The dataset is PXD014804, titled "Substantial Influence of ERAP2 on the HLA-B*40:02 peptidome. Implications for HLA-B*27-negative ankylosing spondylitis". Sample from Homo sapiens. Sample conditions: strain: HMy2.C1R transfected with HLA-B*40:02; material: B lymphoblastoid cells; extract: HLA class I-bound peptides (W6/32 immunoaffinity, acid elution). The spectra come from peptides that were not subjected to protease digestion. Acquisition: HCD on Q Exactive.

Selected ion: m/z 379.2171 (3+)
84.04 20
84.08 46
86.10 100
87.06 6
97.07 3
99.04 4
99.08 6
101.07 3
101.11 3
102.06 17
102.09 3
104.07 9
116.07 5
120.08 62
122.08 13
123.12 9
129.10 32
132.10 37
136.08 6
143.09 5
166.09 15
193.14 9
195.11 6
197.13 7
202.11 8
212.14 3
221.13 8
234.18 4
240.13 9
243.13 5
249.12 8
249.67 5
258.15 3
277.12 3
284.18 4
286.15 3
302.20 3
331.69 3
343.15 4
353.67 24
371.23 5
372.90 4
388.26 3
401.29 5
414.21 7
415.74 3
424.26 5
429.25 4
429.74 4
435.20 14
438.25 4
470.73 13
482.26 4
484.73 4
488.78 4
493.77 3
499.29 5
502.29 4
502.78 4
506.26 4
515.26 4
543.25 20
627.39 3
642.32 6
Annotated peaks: [(132.10, "y1"), (258.15, "b2"), (371.23, "b3"), (499.29, "b4"), (627.39, "b5"), (438.25, "b7^2"), (240.13, "b2-H2O"), (482.26, "b4-NH3"), (429.25, "b7-H2O^2"), (429.74, "b7-NH3^2"), (493.77, "b8-H2O^2"), (101.11, "a1"), (506.26, "internal KTFE"), (84.04, "imm. E-H2O"), (84.08, "imm. K-NH3"), (86.10, "imm. L/I"), (101.07, "imm. Q"), (102.06, "imm. E"), (120.08, "imm. F")]
Possible sequences:
#1 KELQKTFEI (confidence 0.99)
Calculated monoisotopic mass: 1134.6285 Da; Share of listed intensity explained: 51%; From protein: Centrosomal protein POC5 (POC5, Q8NA72); Location: 215-223; Precursor neutral mass: 1134.629 Da